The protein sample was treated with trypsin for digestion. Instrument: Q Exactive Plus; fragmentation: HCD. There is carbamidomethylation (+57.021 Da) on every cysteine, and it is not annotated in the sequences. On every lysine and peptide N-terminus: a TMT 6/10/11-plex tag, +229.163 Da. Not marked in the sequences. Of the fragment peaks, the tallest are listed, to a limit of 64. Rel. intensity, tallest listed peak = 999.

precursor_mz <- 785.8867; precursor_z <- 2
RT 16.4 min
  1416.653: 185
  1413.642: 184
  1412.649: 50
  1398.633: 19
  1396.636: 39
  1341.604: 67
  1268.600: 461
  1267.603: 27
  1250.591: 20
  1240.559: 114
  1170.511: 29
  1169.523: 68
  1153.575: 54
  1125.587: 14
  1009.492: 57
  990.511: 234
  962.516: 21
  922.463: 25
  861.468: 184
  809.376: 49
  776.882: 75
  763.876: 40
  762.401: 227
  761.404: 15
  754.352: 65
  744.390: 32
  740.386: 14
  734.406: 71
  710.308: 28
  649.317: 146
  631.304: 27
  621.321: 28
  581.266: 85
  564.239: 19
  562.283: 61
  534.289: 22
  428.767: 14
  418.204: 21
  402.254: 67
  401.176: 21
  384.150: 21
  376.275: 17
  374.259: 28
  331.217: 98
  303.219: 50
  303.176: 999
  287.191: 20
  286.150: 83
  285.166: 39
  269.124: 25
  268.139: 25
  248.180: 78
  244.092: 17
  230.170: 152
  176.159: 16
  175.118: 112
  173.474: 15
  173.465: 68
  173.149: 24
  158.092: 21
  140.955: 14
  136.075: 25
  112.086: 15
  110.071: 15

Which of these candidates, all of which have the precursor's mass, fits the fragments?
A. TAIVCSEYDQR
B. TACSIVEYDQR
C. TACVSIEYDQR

B. b and y ions matched in the spectrum: 14 for A, 19 for B and 16 for C.

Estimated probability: 0.99
Peak labels: {"y1": 175.118, "y2": 303.176, "y3": 418.204, "y4": 581.266, "y5": 710.308, "y6": 809.376, "y7": 922.463, "y8": 1009.492, "y9": 1169.523, "y10": 1240.559, "b1": 331.217, "b2": 402.254, "b3": 562.283, "b4": 649.317, "b5": 762.401, "b6": 861.468, "b7": 990.511, "b8": 1153.575, "b9": 1268.600, "y1-NH3": 158.092, "y2-H2O": 285.166, "y2-NH3": 286.150, "y3-NH3": 401.176, "y4-NH3": 564.239, "b4-H2O": 631.304, "b5-H2O": 744.390, "b9-H2O": 1250.591, "a1": 303.219, "a2": 374.259, "a3": 534.289, "a4": 621.321, "a5": 734.406, "a7": 962.516, "precursor-H2O(2+)": 776.882, "internal-DQ": 244.092, "R-NH3 immonium": 112.086, "Y immonium": 136.075, "intact tag": 230.170}